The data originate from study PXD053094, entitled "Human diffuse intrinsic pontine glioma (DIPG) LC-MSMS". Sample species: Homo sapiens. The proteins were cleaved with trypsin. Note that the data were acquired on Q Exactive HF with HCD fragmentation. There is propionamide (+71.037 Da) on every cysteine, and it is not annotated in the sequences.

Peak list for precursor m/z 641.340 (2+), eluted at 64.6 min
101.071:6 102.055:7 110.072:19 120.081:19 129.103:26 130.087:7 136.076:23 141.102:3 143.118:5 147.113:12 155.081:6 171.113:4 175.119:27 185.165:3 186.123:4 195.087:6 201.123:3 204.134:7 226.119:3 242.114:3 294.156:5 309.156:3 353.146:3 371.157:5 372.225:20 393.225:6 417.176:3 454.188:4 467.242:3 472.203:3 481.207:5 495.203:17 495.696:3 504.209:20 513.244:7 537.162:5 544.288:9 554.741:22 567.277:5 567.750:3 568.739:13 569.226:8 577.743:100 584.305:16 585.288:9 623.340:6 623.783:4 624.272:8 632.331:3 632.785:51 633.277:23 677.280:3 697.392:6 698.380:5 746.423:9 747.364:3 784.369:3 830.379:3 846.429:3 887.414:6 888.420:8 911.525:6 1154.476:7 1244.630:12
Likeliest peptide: PGSETIIPDPAGK [99%]
PTMs: none
Molecular formula: C56H92N14O20
Share of listed intensity explained: 24%
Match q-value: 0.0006
Protein match: Peroxiredoxin-4 (PRDX4, Q13162)
Protein positions: 251-263
Protein's organism: Homo sapiens
Order not fixed by the main ion series: P1-G2, P8-D9, P10-A11
Identified fragments:
  129.103 y1-18
  372.225 y4
  584.305 y6
  147.113 y1
  585.288 b6
  130.087 y1-17
  204.134 y2
  102.055 Imm-E
  155.081 b2
  911.525 y9
  697.392 y7
  567.277 b6-18
  371.157 b4
  698.380 b7
  454.188 b5-18
  186.123 y2-18
  632.331 precursor-18(2+)
  242.114 b3
  472.203 b5
  353.146 b4-18